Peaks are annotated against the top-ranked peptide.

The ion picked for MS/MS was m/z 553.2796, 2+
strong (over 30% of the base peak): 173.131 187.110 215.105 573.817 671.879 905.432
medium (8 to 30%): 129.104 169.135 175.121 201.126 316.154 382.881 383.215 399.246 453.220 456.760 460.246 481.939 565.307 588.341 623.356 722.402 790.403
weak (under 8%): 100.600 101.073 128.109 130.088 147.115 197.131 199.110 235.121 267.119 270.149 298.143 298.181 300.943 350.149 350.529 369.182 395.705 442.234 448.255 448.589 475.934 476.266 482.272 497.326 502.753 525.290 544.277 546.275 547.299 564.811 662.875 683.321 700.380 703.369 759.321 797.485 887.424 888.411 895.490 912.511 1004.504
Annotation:
y1+ +K: 147.115
y4+ +PSE: 460.246
y5+ +K: 588.341
y6+ +D: 703.369
y7+ +S: 790.403
y7++: 395.705
y8+ +D: 905.432
y8++: 453.220
y9+ +V: 1004.504
y9++: 502.753
b2+ +TV: 201.126
b3+ +D: 316.154
y1-H2O+: 129.104
y1-NH3+: 130.088
y4-H2O+: 442.234
y8-H2O+: 887.424
y8-NH3+: 888.411
b3-H2O+: 298.143
a2+: 173.131
parent-H2O++: 544.277
Call: TVDSDKPSEK
Conf.: 0.99
Formula: C45H76N12O20
Calculated mass: 1104.5299 Da
Error: +13.3 ppm
Share of listed intensity explained: 37%
Bond coverage: 7 of 9

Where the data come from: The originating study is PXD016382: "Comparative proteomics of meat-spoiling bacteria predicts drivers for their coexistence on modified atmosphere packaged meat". The sample: material: bacterial cells; medium: meat simulation medium; time: exponential growth phase. Enzymatic digestion was performed using trypsin. Instrument: Q Exactive HF-X (fragmentation by HCD).